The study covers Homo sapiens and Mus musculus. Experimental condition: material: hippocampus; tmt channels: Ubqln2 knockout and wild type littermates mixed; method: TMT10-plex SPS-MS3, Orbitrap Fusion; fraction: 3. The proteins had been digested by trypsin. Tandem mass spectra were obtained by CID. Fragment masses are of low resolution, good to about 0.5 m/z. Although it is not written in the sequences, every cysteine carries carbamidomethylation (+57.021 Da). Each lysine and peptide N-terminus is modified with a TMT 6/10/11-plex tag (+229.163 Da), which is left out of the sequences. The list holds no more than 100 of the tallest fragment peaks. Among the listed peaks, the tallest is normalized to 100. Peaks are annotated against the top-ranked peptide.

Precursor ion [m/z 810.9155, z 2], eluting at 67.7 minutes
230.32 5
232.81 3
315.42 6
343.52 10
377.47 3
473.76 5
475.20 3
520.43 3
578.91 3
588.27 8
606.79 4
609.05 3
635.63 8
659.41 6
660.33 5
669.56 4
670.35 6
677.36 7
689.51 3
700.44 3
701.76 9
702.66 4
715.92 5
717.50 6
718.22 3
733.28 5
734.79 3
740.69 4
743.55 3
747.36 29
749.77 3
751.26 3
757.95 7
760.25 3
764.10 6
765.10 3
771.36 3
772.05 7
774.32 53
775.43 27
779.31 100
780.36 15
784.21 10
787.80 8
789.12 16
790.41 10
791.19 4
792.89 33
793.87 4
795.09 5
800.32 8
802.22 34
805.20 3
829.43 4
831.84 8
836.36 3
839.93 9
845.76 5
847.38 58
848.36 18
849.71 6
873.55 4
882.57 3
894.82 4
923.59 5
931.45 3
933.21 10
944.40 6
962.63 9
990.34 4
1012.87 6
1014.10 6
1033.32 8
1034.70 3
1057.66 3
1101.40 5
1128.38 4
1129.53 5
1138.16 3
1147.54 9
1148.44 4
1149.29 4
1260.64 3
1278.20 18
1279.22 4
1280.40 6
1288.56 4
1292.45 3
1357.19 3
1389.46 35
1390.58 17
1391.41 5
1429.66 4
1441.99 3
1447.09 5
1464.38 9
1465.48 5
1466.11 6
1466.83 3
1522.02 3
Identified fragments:
475.20: y4
790.41: y7
847.38: y8
1147.54: y11
659.41: b4
774.32: b5
1389.46: b11
829.43: y8-H2O
944.40: y9-H2O
1429.66: b12-NH3
588.27: y5 or b3
802.22: prec-H2O++
775.43: b5 13C
848.36: y8 13C
1148.44: y11 13C
1390.58: b11 13C
Potential peptides:
1. LMNADGTTLQDGR (very strong, 99%)
Modified residues: only the fixed ones; Elemental formula: C63[13C]4H114N19[15N]O24S; Calculated monoisotopic mass: 1619.8140 Da; Share of listed intensity explained: 34%; Order not shown by the fragments: L1-M2, N3-A4, T7-L9, Q10-D11, G12-R13